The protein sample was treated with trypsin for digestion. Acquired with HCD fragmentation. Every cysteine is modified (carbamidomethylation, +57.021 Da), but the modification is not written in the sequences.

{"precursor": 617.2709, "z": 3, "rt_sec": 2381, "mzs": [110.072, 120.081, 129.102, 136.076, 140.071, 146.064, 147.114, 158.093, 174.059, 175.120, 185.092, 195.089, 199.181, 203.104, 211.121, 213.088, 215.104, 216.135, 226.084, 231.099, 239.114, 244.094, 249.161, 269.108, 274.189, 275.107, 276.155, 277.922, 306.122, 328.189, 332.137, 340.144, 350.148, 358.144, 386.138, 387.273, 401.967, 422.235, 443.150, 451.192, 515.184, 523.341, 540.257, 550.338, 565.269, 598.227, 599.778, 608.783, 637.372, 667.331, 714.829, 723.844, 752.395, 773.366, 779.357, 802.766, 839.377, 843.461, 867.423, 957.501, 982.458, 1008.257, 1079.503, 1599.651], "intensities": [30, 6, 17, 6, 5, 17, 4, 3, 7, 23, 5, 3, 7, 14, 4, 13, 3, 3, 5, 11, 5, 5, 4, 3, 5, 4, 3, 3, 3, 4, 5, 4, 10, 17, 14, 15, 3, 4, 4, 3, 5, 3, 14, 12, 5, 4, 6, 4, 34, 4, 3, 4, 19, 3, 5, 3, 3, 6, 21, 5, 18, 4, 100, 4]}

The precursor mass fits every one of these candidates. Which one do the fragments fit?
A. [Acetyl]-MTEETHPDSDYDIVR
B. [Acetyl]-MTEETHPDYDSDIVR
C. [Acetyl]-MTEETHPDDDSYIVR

It's C: [Acetyl]-MTEETHPDDDSYIVR. Matched b and y ions per candidate: 10 for A, 10 for B and 13 for C.

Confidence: 0.99
Interpreted peaks:
110.07: H immonium
136.08: Y immonium
146.06: a(1)
158.09: y(1)-NH3
174.06: b(1)
175.12: y(1)
185.09: int PD-CO
203.10: int TE-CO
211.12: int TH-CO
213.09: int PD
231.10: int TE
239.11: int TH
274.19: y(2)
275.11: b(2)
350.15: int HPD
386.14: b(3)-H2O
387.27: y(3)
451.19: int THPD
515.18: b(4)-H2O
540.26: y(9)²⁺
550.34: y(4)
599.78: y(10)-H2O²⁺
608.78: y(10)²⁺
637.37: y(5)
714.83: y(12)-H2O²⁺
752.40: y(6)
779.36: y(13)-H2O²⁺
867.42: y(7)
982.46: y(8)
1079.50: y(9)